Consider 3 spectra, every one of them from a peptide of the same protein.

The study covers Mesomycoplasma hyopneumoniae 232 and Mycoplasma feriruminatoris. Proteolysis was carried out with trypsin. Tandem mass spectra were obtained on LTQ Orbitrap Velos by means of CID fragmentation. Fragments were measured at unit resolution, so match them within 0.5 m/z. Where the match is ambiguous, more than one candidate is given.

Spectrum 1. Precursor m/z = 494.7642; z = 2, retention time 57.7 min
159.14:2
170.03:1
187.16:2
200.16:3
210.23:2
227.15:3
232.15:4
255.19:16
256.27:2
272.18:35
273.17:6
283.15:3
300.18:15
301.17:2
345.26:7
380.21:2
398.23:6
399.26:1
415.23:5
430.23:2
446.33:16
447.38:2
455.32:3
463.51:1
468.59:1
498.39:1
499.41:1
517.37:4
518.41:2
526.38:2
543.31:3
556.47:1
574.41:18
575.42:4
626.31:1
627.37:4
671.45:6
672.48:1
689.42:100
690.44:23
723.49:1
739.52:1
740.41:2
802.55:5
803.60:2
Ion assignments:
* 232.15 = y(2)
* 345.26 = y(3)
* 446.33 = y(4)
* 517.37 = y(5)
* 574.41 = y(6)
* 689.42 = y(7)
* 802.55 = y(8)
* 300.18 = b(2)
* 415.23 = b(3)
* 543.31 = b(5)
* 671.45 = y(7)-H2O
* 283.15 = b(2)-NH3
* 398.23 = b(3)-NH3
* 627.37 = b(6)-NH3
* 272.18 = a(2)
* 399.26 = b(3)-NH3+i
* 447.38 = y(4)+i
* 518.41 = y(5)+i
* 575.42 = y(6)+i
* 690.44 = y(7)+i
* 803.60 = y(8)+i
Best match: WIDGATIGR 99%

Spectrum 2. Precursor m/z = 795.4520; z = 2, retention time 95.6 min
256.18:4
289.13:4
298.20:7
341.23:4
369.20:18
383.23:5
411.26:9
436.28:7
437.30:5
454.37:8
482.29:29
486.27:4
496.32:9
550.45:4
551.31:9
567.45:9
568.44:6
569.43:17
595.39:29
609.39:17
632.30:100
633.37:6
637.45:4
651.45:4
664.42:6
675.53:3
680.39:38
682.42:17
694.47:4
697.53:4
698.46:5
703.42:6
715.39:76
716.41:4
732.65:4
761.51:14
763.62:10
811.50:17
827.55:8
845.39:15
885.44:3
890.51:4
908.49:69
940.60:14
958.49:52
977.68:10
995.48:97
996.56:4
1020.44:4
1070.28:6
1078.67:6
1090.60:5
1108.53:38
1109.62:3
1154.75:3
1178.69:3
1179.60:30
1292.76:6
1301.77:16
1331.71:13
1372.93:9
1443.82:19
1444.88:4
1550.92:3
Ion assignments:
* 289.13 = y(3)
* 436.28 = y(4)
* 632.30 = y(6)
* 908.49 = y(8)
* 995.48 = y(9)
* 1108.53 = y(10)
* 1179.60 = y(11)
* 1292.76 = y(12)
* 703.42 = y(13)²⁺
* 298.20 = b(3)
* 411.26 = b(4)
* 482.29 = b(5)
* 595.39 = b(6)
* 682.42 = b(7)
* 811.50 = b(8)
* 958.49 = b(9)
* 1154.75 = b(11)
* 1301.77 = b(12)
* 1372.93 = b(13)
* 1443.82 = b(14)
* 890.51 = y(8)-H2O
* 1090.60 = y(10)-H2O
* 664.42 = b(7)-H2O
* 940.60 = b(9)-H2O
* 383.23 = a(4)
* 454.37 = a(5)
* 567.45 = a(6)
* 633.37 = y(6)+i
* 996.56 = y(9)+i
* 1109.62 = y(10)+i
* 1444.88 = b(14)+i
Best match: AILIALSEFPVM[+15.9949]AAK 99%

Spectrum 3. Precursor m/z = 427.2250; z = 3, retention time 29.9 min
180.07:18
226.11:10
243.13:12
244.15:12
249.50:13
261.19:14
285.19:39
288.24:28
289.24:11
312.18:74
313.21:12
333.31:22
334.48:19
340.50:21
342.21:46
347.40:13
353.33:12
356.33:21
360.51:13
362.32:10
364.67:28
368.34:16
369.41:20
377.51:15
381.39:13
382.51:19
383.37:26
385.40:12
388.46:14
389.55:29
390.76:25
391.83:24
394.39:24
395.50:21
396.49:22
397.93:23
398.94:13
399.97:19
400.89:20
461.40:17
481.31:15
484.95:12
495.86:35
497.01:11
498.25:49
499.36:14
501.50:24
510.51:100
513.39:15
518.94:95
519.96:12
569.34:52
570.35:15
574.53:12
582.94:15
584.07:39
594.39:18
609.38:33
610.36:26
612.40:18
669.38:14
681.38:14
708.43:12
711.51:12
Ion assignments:
* 312.18 = y(2)
* 498.25 = y(4)
* 569.34 = y(5)
* 285.19 = y(5)²⁺
* 385.40 = y(7)²⁺
* 510.51 = y(9)²⁺
* 584.07 = y(10)²⁺
* 261.19 = b(2)
* 612.40 = b(5)
* 711.51 = b(6)
* 356.33 = b(6)²⁺
* 484.95 = b(9)²⁺
* 243.13 = b(2)-H2O
* 499.36 = y(4)+i
* 570.35 = y(5)+i
Best match: IM[+15.9949]HLTVAADHR 99%

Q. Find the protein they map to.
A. Dihydrolipoamide acetyltransferase (aceF, Q600F2, Mesomycoplasma hyopneumoniae).

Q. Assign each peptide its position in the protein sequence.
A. AILIALSEFPVMAAK (141-155), IMHLTVAADHR (269-279), WIDGATIGR (280-288).

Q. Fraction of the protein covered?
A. 35/306 residues (11%).